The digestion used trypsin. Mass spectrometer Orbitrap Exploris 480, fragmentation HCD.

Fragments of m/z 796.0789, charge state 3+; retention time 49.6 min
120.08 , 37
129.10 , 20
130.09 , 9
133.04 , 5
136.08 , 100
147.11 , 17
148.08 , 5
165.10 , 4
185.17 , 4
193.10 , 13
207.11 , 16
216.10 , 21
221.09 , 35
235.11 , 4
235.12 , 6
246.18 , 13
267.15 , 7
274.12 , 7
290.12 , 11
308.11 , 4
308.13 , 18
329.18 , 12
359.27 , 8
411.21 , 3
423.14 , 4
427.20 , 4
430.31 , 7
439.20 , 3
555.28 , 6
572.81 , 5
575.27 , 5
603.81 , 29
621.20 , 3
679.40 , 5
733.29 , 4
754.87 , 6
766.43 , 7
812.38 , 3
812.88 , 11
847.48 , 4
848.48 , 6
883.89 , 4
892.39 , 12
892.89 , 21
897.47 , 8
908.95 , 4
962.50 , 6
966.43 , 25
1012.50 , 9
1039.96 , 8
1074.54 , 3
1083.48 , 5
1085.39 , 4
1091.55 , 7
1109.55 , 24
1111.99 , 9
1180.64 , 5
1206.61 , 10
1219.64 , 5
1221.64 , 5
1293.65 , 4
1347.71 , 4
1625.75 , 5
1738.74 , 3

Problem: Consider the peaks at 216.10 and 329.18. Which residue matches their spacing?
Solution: It works out to 113.08, which fits leucine or isoleucine (L/I) (residue mass 113.08).

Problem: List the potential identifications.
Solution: SQLLKPHTTSSPPDMSPFFLR
How sure: 0.99

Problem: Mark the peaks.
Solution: immonium F (120.08), b2 (216.10), b3 (329.18), y9++ (555.28), y10++ (603.81), y5 (679.40), y6 (766.43), y7 (897.47), y16++ (908.95), y8 (1012.50), y9-H2O (1091.55), y9 (1109.55), b11 (1180.64), y10 (1206.61), y11 (1293.65)

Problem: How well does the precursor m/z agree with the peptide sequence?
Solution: theoretical_mz=796.0790; error=-0.1 ppm.

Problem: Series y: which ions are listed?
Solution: y5, y6, y7, y8, y9, y10, y11 and y16.

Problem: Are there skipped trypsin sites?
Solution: Count: 0.